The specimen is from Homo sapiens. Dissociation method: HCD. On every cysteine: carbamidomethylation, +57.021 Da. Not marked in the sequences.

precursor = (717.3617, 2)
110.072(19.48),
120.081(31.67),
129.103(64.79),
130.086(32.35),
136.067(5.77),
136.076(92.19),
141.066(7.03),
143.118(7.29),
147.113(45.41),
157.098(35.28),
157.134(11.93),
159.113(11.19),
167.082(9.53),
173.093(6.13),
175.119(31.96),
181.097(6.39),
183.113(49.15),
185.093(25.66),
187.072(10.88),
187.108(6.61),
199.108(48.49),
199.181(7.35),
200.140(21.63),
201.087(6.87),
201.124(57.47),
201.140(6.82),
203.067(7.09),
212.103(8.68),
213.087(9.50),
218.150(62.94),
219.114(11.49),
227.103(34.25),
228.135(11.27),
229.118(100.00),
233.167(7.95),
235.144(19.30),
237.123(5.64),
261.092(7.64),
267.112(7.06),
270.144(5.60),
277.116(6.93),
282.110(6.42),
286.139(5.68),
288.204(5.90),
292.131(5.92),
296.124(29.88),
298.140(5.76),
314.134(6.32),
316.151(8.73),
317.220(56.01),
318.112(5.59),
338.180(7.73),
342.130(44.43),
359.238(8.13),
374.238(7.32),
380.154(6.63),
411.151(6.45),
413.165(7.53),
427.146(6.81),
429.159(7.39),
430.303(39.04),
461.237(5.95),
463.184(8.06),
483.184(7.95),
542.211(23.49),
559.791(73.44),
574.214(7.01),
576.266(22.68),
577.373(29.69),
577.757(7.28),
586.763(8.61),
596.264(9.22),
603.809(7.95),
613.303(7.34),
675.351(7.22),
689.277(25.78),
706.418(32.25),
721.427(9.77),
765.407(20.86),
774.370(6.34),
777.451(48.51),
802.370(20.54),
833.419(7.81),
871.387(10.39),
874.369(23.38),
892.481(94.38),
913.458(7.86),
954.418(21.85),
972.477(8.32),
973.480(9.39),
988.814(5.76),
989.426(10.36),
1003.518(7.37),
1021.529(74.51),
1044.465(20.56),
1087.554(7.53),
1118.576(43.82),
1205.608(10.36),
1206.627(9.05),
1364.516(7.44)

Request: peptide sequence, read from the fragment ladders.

Since the precursor at m/z 717.3617 has charge 2+, its neutral mass is 1432.709 Da.

Beginning at water plus a proton (19.018), read the y ions from the C-terminus:
y1 147.113: +128.095 = K
y2 218.150: +71.037 = A
y3 317.220: +99.070 = V
y4 430.303: +113.083 = L/I
y5 577.373: +147.070 = F
y6 706.418: +129.045 = E
y7 777.451: +71.033 = A
y8 892.481: +115.030 = D
y9 1021.529: +129.048 = E
y10 1118.576: +97.047 = P
y11 1205.608: +87.032 = S
From the last y ion to the intact peptide (MH+): 228.11 = a mass that would fit D + L/I, or E + V, or M + P

The b series is read from the N-terminus and starts from a proton (1.007):
b2 229.118: +228.111 = a mass that would fit D + L/I, or E + V, or M + P
b3 316.151: +87.033 = S

Together the steps give <228.111>SPEDAEFLVAK, with each open stretch written as its mass. Leu and Ile weigh the same, so both are written L.

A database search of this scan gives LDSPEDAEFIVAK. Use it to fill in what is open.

228.111: LD, 228.111 by calculation
Total: 1432.709 Da calculated, 1432.709 Da from the precursor.

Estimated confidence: 99%
Fragment matches: 229.118: b2; 892.481: y8; 1021.529: y9; 559.791: y10++; 129.103: y1-H2O; 218.150: y2; 201.124: a2; 317.220: y3; 777.451: y7; 199.108: internal PE-CO; 147.113: y1; 342.130: internal PED; 1118.576: y10; 430.303: y4; 157.098: internal SP-CO; 227.103: internal PE; 130.086: y1-NH3; 706.418: y6; 120.081: immonium F; 296.124: internal SPE-H2O; 577.373: y5; 689.277: internal PEDAEF; 185.093: internal SP; 542.211: internal PEDAE; 200.140: y2-H2O; 187.072: internal DA; 1205.608: y11; 167.082: internal SP-H2O; 316.151: b3; 463.184: internal DAEF; 413.165: internal PEDA; 429.159: internal DSPE; 1003.518: y9-H2O; 203.067: internal DS; 201.087: internal AE; 314.134: internal SPE; 173.093: internal AE-CO; 461.237: internal AEFI; 298.140: b3-H2O